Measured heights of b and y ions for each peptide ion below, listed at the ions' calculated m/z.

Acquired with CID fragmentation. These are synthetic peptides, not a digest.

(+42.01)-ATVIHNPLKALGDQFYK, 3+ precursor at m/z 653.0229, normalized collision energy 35
<pre>
* 215.103 -> 60 (b2)
* 310.176 -> 20 (y2)
* 314.171 -> 160 (b3)
* 388.208 -> 40 (b7^2)
* 427.255 -> 80 (b4)
* 435.721 -> 20 (y7^2)
* 444.751 -> 40 (b8^2)
* 457.245 -> 20 (y3)
* 471.240 -> 30 (y8^2)
* 508.798 -> 40 (b9^2)
* 535.287 -> 340 (y9^2)
* 544.317 -> 559 (b10^2)
* 564.314 -> 160 (b5)
* 585.303 -> 150 (y4)
* 591.830 -> 50 (y10^2)
* 600.859 -> 290 (b11^2)
* 629.369 -> 10 (b12^2)
* 640.356 -> 110 (y11^2)
* 678.357 -> 290 (b6)
* 686.883 -> 90 (b13^2)
* 697.377 -> 350 (y12^2)
* 700.330 -> 90 (y5)
* 750.912 -> 40 (b14^2)
* 757.352 -> 719 (y6)
* 765.907 -> 999 (y13^2)
* 775.410 -> 50 (b7)
* 822.449 -> 999 (y14^2)
* 824.446 -> 80 (b15^2)
* 870.436 -> 300 (y7)
* 871.983 -> 260 (y15^2)
* 888.494 -> 430 (b8)
* 905.978 -> 40 (b16^2)
* 922.507 -> 90 (y16^2)
* 941.473 -> 380 (y8)
* 1016.589 -> 60 (b9)
* 1069.568 -> 100 (y9)
* 1279.704 -> 40 (y11)
* 1393.747 -> 20 (y12)
</pre>

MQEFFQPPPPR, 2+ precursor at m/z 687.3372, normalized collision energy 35
<pre>
* 260.106 -> 50 (b2)
* 272.172 -> 30 (y2)
* 346.198 -> 10 (y6^2)
* 369.224 -> 40 (y3)
* 389.149 -> 50 (b3)
* 466.277 -> 100 (y4)
* 536.217 -> 70 (b4)
* 557.788 -> 30 (y9^2)
* 563.330 -> 999 (y5)
* 621.817 -> 30 (y10^2)
* 691.389 -> 20 (y6)
* 811.344 -> 519 (b6)
* 838.457 -> 110 (y7)
* 908.397 -> 60 (b7)
* 985.525 -> 100 (y8)
* 1005.450 -> 40 (b8)
* 1102.503 -> 20 (b9)
* 1114.568 -> 140 (y9)
* 1199.555 -> 40 (b10)
</pre>

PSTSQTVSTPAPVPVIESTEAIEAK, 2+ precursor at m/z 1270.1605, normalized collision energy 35
<pre>
* 460.277 -> 10 (y4)
* 501.230 -> 50 (b5)
* 531.314 -> 30 (y5)
* 602.278 -> 20 (b6)
* 660.356 -> 10 (y6)
* 701.346 -> 80 (b7)
* 761.404 -> 20 (y7)
* 788.378 -> 30 (b8)
* 848.436 -> 60 (y8)
* 889.426 -> 70 (b9)
* 977.479 -> 80 (y9)
* 986.479 -> 20 (b10)
* 1057.516 -> 60 (b11)
* 1090.563 -> 100 (y10)
* 1154.569 -> 10 (b12)
* 1221.634 -> 20 (y24^2)
* 1253.637 -> 130 (b13)
* 1286.684 -> 290 (y12)
* 1385.752 -> 20 (y13)
* 1449.758 -> 40 (b15)
* 1482.805 -> 300 (y14)
* 1553.842 -> 40 (y15)
* 1562.842 -> 20 (b16)
* 1650.895 -> 999 (y16)
* 1691.885 -> 20 (b17)
* 1751.943 -> 150 (y17)
* 1838.975 -> 290 (y18)
* 1938.043 -> 40 (y19)
</pre>